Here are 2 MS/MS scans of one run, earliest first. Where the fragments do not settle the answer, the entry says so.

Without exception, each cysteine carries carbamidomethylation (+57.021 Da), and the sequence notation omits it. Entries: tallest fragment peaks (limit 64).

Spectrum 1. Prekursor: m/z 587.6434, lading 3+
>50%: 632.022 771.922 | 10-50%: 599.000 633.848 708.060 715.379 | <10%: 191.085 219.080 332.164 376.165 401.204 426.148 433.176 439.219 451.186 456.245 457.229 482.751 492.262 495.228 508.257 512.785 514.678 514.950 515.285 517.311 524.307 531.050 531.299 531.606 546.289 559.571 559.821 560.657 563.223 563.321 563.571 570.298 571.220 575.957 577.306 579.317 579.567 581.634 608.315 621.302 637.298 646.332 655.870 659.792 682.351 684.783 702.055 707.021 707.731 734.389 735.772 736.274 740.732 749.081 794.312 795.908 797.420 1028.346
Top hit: SMLYLEARCIYITK [0.90]
Molecular formula: C79H129N19O22S2
Monoisotopic mass: 1759.9001 Da
Intensity explained: 44%
Peak identities: {"y12++": 771.92, "y11++": 715.38, "y10++": 633.85, "a2": 191.09, "b3": 332.16, "b4": 495.23, "y8++": 512.79, "b2": 219.08, "y9++": 577.31, "y6": 797.42, "b8++": 482.75, "y12+++ iso1": 515.29, "b5": 608.32, "y12+++": 514.95, "y4": 524.31, "prec-H2O+++": 581.63}

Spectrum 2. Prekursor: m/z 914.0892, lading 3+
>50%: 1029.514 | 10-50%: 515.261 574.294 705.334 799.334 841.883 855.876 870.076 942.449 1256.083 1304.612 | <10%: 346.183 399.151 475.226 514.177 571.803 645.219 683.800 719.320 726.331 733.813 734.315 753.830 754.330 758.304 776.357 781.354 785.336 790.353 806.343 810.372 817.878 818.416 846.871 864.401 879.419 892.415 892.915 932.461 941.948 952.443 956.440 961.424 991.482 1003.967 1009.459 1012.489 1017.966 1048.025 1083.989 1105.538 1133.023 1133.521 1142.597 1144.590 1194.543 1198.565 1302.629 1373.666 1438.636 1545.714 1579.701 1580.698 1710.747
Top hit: no confident match

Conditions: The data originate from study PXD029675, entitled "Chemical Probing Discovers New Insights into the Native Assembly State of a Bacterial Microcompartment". Sample source (organism): Salmonella enterica subsp. enterica serovar Typhimurium str. LT2. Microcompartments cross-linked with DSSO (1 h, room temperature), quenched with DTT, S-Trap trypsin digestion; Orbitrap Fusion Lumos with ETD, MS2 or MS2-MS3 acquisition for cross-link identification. Sample conditions: strain: LT2; treatment: DSSO cross-linker. Digested with trypsin. Spectra from Orbitrap Fusion Lumos, fragmentation method CID.